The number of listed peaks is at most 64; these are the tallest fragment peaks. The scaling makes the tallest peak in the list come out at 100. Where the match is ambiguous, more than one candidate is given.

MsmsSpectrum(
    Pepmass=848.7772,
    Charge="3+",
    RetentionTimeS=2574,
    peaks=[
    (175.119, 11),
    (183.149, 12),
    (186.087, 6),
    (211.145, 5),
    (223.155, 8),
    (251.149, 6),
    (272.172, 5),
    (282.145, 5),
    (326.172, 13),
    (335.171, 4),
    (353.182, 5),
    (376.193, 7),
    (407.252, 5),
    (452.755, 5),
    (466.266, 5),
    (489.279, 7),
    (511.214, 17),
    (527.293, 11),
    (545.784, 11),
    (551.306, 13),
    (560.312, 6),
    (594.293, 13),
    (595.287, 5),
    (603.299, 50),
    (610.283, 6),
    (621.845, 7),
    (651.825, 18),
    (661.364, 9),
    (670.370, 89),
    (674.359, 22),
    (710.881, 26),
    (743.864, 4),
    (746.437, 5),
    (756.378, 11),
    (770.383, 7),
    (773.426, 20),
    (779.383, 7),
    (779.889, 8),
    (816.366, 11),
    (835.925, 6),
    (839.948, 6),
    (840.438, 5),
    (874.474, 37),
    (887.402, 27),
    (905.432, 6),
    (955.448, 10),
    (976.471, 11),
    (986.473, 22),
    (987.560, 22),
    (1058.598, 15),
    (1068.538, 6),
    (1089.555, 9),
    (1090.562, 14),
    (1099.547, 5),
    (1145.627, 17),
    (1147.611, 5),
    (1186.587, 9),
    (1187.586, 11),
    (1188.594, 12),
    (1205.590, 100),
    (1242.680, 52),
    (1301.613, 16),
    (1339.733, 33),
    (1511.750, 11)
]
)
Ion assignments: y1 = 175.119, y3 = 376.193, y4 = 489.279, y5 = 560.312, y6 = 674.359, y7 = 773.426, y8 = 874.474, y9 = 987.560, y10 = 1058.598, y11 = 1145.627, y12 = 1242.680, y12++ = 621.845, y13 = 1339.733, y13++ = 670.370, b2 = 251.149, b3 = 407.252, b6 = 746.437, b8++ = 452.755, b10 = 1090.562, b10++ = 545.784, b11 = 1205.590, b11++ = 603.299, b12++ = 651.825, b14++ = 743.864, b15++ = 779.383, b16++ = 835.925, y13-H2O++ = 661.364, b11-H2O = 1187.586, b11-H2O++ = 594.293, b15-H2O++ = 770.383, a2 = 223.155, internal LP-CO = 183.149, internal NA = 186.087, internal LP = 211.145, internal PPS = 282.145, internal PPSA = 353.182, internal PPSAL = 466.266, b15++ isotope = 779.889, b11-H2O isotope = 1188.594
Sequence: HIRLPEGTADDPPSALTVNALSNR
Estimated probability: 99%
Modifications: none
Chemical formula: C108H178N34O37
Mass error: +0.2 ppm
Cleavages seen: 17 of 23
Protein: Beta-phosphoglucomutase (pgcM, Q0RBC9)
Position in protein: 79-102
Stretches of unproven order: H1-I2, L4-E6, G7-T8, A9-D10, S22-N23

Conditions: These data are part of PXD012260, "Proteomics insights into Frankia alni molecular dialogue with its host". Organism(s): Frankia alni ACN14a. enzyme=trypsin. Measured on Q Exactive.